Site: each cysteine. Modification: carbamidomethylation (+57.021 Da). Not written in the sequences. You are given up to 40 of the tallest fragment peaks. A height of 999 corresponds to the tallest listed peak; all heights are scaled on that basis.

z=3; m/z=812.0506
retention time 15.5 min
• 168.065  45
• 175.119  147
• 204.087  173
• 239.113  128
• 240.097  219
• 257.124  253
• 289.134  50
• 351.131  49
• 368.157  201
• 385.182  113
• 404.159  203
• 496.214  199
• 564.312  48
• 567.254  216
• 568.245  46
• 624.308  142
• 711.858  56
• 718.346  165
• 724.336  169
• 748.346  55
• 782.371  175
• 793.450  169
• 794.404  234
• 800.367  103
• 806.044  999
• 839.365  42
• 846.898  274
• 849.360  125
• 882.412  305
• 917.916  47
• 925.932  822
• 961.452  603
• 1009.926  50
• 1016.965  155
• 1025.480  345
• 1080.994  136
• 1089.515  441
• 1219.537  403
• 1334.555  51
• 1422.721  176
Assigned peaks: 175.119 -> y1 | 624.308 -> y13++ | 718.346 -> y15++ | 782.371 -> y16++ | 846.898 -> y17++ | 882.412 -> y18++ | 925.932 -> y19++ | 961.452 -> y20++ | 1025.480 -> y21++ | 1089.515 -> y22++ | 257.124 -> b2 | 385.182 -> b3 | 1016.965 -> y21-NH3++ | 1080.994 -> y22-NH3++ | 239.113 -> b2-H2O | 240.097 -> b2-NH3 | 368.157 -> b3-NH3 | 496.214 -> b4-NH3 | 567.254 -> b5-NH3 | 724.336 -> b7-H2O | 806.044 -> parent-H2O+++
Interpretation: QQQQASAEQSTGSGGGTGSIRNER (confidence 90%)
Mods: none
Elemental formula: C93H156N36O41
Monoisotopic mass: 2433.1229 Da
Error: +2.9 ppm
Share of listed intensity explained: 74%
Measured neutral mass: 2433.130 Da

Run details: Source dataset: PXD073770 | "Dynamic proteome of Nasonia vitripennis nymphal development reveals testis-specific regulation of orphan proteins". The sample is from Nasonia vitripennis. Protein cleavage by trypsin. The experiment used Q Exactive HF as its mass spectrometer.